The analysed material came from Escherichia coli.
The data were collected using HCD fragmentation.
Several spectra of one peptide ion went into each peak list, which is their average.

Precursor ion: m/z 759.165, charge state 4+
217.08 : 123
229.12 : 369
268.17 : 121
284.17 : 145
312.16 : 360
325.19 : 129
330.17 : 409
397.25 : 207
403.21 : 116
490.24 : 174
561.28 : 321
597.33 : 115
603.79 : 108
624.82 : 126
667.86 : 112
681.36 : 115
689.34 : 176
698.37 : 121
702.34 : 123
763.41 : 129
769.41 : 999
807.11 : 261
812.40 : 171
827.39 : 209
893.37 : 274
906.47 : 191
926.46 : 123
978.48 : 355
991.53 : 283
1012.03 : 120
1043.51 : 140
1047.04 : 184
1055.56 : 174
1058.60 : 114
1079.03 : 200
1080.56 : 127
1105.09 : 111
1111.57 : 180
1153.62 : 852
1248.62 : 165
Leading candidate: LDTITALPVQGLHVDLVHGKDDVAELHK 99%
Elemental formula: C135H221N37O42
Interpreted peaks: 284.17 y2 | 597.33 y5 | 926.46 y8 | 1111.57 y10 | 624.82 y11++ | 906.47 y16++ | 991.53 y18++ | 1055.56 y19++ | 1105.09 y20++ | 1153.62 y21++ | 769.41 y21+++ | 807.11 y22+++ | 229.12 b2 | 330.17 b3 | 1047.04 y19-NH3++ | 312.16 b3-H2O | 217.08 int DT | 325.19 int PVQ